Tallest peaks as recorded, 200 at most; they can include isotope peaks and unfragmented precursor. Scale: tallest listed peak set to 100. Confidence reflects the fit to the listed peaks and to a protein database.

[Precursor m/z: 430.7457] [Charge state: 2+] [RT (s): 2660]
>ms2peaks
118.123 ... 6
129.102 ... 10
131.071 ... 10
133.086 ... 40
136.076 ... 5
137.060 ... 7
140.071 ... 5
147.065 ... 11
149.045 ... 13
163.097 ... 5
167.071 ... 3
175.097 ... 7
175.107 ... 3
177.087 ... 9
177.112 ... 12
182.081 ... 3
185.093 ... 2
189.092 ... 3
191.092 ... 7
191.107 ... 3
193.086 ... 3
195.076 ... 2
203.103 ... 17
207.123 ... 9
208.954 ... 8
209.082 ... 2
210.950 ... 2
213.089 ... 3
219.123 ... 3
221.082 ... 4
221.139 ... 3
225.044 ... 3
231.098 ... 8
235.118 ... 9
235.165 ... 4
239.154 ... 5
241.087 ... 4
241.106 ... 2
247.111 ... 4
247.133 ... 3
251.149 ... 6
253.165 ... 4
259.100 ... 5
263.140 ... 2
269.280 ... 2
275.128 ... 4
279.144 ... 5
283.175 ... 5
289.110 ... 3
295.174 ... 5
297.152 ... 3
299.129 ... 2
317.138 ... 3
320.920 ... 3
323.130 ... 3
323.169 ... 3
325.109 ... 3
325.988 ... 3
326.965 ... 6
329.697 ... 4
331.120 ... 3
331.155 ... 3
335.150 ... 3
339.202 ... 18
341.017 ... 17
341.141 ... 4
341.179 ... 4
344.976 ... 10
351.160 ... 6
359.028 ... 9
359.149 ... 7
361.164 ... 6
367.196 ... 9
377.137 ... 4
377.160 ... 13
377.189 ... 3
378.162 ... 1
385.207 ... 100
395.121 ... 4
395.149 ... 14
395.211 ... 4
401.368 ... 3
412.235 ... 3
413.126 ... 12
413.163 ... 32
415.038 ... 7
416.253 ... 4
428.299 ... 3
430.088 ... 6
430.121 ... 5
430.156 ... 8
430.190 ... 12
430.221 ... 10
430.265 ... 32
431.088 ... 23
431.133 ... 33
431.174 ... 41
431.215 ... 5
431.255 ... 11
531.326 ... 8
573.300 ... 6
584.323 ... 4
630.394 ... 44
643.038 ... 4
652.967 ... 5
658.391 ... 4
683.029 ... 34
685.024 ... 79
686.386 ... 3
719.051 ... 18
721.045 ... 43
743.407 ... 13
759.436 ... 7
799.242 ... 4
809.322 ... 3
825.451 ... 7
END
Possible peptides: {"TEVRSLGV": 0.90}
Formula: C36H65N11O13; Cleavages seen: 6 of 7; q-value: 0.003; Protein: Stonin-1 (STON1, Q9Y6Q2); Residues: 685-692; Protein's organism: Homo sapiens; Neutral mass: 859.477 Da
Labelled peaks:
175.107: y(2)
203.103: a(2)
213.089: b(2)-H2O
231.098: b(2)
531.326: y(5)
573.300: b(5)
630.394: y(6)
658.391: a(6)
686.386: b(6)
743.407: b(7)
759.436: y(7)

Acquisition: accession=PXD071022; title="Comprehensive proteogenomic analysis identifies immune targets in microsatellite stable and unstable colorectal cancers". The specimen is from Homo sapiens. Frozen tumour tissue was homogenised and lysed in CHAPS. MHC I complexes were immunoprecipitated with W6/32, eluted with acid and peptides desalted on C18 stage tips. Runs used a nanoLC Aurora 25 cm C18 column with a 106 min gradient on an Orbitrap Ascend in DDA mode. Experimental condition: material: primary tumor tissue (large intestine); clinical group: mucinous adenocarcinoma; extract: HLA class I peptides (W6/32 immunoprecipitation). Protease: none. The measurements were made on Orbitrap Ascend.